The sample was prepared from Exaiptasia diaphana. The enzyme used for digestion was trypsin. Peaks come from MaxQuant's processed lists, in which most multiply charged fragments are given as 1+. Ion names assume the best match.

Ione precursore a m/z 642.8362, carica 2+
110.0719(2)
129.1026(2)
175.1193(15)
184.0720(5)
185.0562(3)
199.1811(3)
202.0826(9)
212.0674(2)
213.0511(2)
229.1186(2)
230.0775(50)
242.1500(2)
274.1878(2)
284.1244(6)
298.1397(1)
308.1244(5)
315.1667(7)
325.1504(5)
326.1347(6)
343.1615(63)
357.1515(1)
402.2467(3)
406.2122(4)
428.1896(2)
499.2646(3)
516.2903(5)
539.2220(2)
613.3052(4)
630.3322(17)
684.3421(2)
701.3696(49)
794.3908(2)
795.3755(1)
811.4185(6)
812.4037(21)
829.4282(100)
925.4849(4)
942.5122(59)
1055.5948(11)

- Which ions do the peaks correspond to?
  175.12,y1
274.19,y2
402.25,y3
516.29,y4
630.33,y5
701.37,y6
829.43,y7
942.51,y8
1055.59,y9
230.08,b2
343.16,b3
499.26,y4-NH3
613.31,y5-NH3
684.34,y6-NH3
812.40,y7-NH3
925.48,y8-NH3
212.07,b2-H2O
213.05,b2-NH3
325.15,b3-H2O
326.13,b3-NH3
202.08,a2
315.17,a3
229.12,int DL
242.15,int IQ
357.15,int NNQ
428.19,int QANN

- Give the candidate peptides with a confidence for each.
  NDLIQANNQVR
P(correct): 99%
Close rivals: n/a

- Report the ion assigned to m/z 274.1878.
  The annotation at m/z 274.1878 is y2, which stands for the last 2 residues (VR), charge 1+.

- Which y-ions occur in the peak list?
  y1, y2, y3, y4, y5, y6, y7, y8 and y9.

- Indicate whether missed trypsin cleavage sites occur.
  There are none.